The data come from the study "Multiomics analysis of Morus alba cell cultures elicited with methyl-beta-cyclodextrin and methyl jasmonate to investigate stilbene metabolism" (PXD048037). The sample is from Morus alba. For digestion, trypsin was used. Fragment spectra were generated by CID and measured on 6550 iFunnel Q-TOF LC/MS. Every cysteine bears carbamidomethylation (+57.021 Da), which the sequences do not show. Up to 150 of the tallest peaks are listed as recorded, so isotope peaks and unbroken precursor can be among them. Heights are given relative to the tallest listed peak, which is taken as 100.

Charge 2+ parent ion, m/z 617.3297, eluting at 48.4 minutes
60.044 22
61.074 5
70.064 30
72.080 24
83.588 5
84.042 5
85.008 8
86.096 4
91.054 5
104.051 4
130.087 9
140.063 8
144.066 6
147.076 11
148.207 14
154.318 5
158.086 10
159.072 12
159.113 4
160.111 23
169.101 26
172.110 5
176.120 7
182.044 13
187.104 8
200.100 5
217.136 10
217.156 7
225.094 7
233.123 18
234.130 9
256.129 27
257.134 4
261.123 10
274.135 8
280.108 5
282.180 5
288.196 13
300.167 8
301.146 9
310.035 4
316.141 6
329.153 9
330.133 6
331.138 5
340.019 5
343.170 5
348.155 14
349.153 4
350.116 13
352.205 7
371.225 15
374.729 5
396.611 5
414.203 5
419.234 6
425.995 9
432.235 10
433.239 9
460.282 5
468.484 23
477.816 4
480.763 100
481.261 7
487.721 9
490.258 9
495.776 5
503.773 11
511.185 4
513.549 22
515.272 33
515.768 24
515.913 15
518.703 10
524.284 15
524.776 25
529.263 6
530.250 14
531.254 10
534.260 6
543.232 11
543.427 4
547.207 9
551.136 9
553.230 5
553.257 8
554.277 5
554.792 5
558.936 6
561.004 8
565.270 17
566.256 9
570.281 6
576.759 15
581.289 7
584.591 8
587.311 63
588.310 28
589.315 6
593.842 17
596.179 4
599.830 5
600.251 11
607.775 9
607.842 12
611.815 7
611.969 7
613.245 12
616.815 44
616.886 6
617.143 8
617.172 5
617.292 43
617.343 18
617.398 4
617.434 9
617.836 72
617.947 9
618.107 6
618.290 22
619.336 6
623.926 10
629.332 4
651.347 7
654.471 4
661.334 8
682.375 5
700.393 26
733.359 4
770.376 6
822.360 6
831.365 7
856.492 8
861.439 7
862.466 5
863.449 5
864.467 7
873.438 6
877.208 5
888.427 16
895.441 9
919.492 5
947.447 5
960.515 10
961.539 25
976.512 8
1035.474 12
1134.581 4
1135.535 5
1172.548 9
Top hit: VSSPYLPESVR (prob. 0.99)
Modified residues: none
Molecular formula: C55H88N14O18
Explained intensity: 29%
Bond coverage: 8 of 10
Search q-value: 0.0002
Protein match: AD domain-containing protein (L484_027823, W9RCY8)
Position in protein: 129-139
Stretches of unproven order: S9-R11
Marked peaks:
- imm(S), 60.044
- imm(P), 70.064
- imm(V), 72.080
- imm(L/I), 86.096
- a_2, 159.113
- b_2, 187.104
- b_3-H2O, 256.129
- b_3-H2O M+1, 257.134
- b_3, 274.135
- SPY internal, 348.155
- y_7++, 432.235
- y_8++, 480.763
- y_8++ M+1, 481.261
- y_4, 490.258
- y_9-H2O++, 515.272
- y_9++, 524.284
- b_5, 534.260
- y_5-NH3, 570.281
- y_5, 587.311
- y_5 M+1, 588.310
- y_5 M+2, 589.315
- b_6-H2O, 629.332
- y_6-H2O, 682.375
- y_6, 700.393
- y_7, 863.449
- b_8, 873.438
- y_8, 960.515
- y_10, 1134.581